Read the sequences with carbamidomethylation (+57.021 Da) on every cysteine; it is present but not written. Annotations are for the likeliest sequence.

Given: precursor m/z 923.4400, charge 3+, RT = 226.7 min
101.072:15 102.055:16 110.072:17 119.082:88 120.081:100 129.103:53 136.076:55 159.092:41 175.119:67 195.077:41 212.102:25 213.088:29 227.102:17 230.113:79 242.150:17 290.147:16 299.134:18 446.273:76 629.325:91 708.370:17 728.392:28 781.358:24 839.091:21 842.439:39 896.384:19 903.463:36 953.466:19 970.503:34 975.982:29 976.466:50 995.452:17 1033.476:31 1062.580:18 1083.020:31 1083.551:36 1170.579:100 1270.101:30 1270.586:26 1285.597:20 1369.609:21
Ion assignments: 175.119 y1, 446.273 y4, 708.370 y6, 1170.579 y10, 1285.597 y11, 975.982 y16++, 1033.476 y17++, 1083.020 y18++, 1270.101 y21++, 230.113 b2, 212.102 b2-H2O, 213.088 b2-NH3, 299.134 b3-H2O, 101.072 Imm-Q, 102.055 Imm-E, 120.081 Imm-F, 136.076 Imm-Y, 159.092 Imm-W
Putative peptide: TQSTWVDSFFRQN(deam)GYLEFDALSR 0.90
Mods: deamidation on N13; Elemental formula: C125H178N32O40; Mass error: +3.7 ppm; Share of listed intensity explained: 52%; Backbone bonds with an ion: 9 of 22; Protein: E3 UFM1-protein ligase 1 (UFL1, O94874); Protein's organism: Homo sapiens

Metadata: The sample is from Homo sapiens. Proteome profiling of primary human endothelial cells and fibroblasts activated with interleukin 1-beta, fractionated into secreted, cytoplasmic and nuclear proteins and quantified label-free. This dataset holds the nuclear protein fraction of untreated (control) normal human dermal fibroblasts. Sample conditions: material: primary fibroblasts; treatment: untreated control; extract: nuclear protein fraction; method: LC-MS/MS Q Exactive, data-dependent, label-free. Proteins were cut into peptides with trypsin. The spectra were recorded with HCD fragmentation.